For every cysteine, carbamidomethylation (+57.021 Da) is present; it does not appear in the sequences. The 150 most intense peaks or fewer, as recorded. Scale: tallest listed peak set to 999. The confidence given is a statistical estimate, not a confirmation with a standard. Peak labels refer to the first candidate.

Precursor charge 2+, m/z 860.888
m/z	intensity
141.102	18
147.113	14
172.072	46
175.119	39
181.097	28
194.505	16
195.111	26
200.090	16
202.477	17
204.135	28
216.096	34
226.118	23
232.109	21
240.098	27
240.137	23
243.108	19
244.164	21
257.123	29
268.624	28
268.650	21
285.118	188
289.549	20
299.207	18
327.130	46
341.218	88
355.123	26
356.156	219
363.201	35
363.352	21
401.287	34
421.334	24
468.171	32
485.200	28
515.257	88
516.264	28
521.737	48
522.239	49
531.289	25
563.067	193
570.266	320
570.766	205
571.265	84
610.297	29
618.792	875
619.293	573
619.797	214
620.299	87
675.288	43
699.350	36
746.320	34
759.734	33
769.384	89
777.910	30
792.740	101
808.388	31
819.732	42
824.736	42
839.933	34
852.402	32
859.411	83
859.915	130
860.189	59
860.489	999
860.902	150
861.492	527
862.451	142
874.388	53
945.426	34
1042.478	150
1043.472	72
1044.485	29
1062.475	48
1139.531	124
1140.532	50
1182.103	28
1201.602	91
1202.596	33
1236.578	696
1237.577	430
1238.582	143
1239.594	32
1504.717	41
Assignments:
172.072	int GN
175.119	y1
195.111	int PP
226.118	int PQ
243.108	int GNA
257.123	a3
285.118	b3
356.156	b4
363.201	int PPPA
468.171	b5-NH3
485.200	b5
515.257	y4
516.264	y4 M+1
521.737	y10^2
522.239	y10^2 M+1
570.266	y11^2
570.766	y11^2 M+1
571.265	y11^2 M+2
618.792	y12^2
619.293	y12^2 M+1
619.797	y12^2 M+2
620.299	y12^2 M+3
675.288	y5
746.320	y6
874.388	y8
945.426	y9
1042.478	y10
1043.472	y10 M+1
1139.531	y11
1140.532	y11 M+1
1236.578	y12
1237.577	y12 M+1
1238.582	y12 M+2
1239.594	y12 M+3
Ranked matches: {"[Acetyl]-AGNAEPPPAGAACPQDR": "confident, 99%"}
Mods: acetylation on the N-terminus
Elemental formula: C70H109N23O26S
Share of listed intensity explained: 58%
Cleavages seen: 11 of 16
Organism: Homo sapiens
Order not shown by the fragments: A1-N3, G10-A11, P14-D16

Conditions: Sample from Homo sapiens. Recorded for this sample: strain: NB4; material: cells; medium: RPMI-1640; method: label-free nanoLC-MS/MS, Q Exactive, Top10 HCD. Fragment ions were generated by HCD.